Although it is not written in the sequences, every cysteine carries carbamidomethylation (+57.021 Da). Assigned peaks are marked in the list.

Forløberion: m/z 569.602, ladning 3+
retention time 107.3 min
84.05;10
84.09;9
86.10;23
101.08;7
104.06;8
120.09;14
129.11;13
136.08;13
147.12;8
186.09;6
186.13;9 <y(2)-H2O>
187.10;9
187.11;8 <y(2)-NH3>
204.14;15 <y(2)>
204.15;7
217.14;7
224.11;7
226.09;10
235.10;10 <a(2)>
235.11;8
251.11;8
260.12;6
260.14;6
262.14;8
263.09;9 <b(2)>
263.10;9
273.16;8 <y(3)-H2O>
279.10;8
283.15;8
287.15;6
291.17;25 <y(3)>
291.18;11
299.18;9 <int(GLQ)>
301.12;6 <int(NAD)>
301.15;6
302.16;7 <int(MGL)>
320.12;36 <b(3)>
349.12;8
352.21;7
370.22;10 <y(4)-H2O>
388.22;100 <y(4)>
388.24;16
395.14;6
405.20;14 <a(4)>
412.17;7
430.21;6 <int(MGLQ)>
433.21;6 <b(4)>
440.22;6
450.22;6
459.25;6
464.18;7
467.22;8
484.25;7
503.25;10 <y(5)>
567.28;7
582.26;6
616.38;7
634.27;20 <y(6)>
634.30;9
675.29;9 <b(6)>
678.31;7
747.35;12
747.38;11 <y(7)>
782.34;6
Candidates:
1. MMGLQNADVIMDPSGK | 0.99
Mods: none
Theoretical neutral mass: 1705.7837 Da
Matched intensity: 47%
Backbone bonds with an ion: 10 of 15
Protein: Iron-sulfur cluster carrier protein (mrp, Q9ZMM5)
Location: 144-159
Precursor neutral mass: 1705.784 Da
Stretches of unproven order: Q5-N6, A7-V9, G15-K16

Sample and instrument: Sample details: organism: Helicobacter pylori. The peptides come from proteins digested with trypsin.